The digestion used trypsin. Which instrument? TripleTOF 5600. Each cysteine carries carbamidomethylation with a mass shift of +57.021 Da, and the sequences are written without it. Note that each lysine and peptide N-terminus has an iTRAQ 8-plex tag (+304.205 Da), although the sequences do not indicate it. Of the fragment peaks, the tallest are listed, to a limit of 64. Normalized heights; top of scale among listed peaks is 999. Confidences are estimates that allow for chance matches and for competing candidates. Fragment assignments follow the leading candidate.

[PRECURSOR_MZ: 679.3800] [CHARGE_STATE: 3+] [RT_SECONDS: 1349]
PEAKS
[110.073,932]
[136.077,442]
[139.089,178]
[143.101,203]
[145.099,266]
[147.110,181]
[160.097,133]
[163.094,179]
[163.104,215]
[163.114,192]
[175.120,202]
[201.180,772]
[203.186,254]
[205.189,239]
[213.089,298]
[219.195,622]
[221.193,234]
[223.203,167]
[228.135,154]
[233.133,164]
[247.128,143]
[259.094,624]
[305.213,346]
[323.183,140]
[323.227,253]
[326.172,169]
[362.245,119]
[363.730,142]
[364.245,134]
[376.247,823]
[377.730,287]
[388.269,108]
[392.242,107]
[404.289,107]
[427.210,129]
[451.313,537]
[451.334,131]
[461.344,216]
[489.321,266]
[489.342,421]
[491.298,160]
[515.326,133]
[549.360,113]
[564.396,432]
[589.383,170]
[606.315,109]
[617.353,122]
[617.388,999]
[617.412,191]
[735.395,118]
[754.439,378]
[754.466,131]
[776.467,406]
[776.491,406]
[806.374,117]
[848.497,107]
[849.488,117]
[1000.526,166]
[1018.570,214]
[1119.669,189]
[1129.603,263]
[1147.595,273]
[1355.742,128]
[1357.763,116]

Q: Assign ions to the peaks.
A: 451.313: y1 | 564.396: y2 | 776.491: y4 | 1119.669: y7 | 376.247: b1 | 489.342: b2 | 617.388: b3 | 754.439: b4 | 377.730: b4 2+ | 1018.570: b6 | 1147.595: b7 | 1357.763: b9 | 1129.603: b7-H2O | 461.344: a2 | 326.172: int. LPD | 110.073: imm H | 136.077: imm Y | 305.213: cleaved tag

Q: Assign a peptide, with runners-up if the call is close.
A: ALQHYTELPDIK, 99%

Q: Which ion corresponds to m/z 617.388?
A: The identity of the m/z 617.388 peak is b3: the first 3 residues (ALQ), charge 1+.